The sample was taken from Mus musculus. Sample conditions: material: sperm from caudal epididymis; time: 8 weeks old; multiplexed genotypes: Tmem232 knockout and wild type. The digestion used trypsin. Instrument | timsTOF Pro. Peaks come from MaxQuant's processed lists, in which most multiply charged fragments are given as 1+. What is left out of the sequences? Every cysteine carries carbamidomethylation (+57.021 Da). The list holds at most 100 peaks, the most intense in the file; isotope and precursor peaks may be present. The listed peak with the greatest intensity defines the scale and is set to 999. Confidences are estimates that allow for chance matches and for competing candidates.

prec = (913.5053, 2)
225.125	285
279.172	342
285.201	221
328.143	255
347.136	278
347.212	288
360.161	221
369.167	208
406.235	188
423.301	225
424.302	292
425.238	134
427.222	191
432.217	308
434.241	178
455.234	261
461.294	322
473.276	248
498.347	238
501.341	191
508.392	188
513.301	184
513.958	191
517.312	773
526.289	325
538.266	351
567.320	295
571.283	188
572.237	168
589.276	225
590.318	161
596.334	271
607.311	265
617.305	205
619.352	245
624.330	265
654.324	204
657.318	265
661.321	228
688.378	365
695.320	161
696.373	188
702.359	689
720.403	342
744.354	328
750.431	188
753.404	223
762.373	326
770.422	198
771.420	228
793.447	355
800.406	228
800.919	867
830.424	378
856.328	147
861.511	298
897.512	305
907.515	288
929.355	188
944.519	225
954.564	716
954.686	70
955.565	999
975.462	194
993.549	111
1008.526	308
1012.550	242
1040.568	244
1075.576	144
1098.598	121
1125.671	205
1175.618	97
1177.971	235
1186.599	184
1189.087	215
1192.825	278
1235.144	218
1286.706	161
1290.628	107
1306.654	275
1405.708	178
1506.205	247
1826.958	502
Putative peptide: LLPVIDTMLQLSPEEK
Probability correct: 90%
PTMs: none; Theoretical neutral mass: 1824.9907 Da; Backbone bonds with an ion: 7 of 15; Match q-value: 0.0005; Organism: Mus musculus; Precursor neutral mass: 1824.996 Da; Residues whose order the peaks leave open: P3-V4, T7-L9, S12-K16
Fragment ions: y5 = 589.276; y6 = 702.359; y7 = 830.424; y10 = 1175.618; y11 = 1290.628; y14++ = 800.406; b4 = 423.301; y5-H2O = 571.283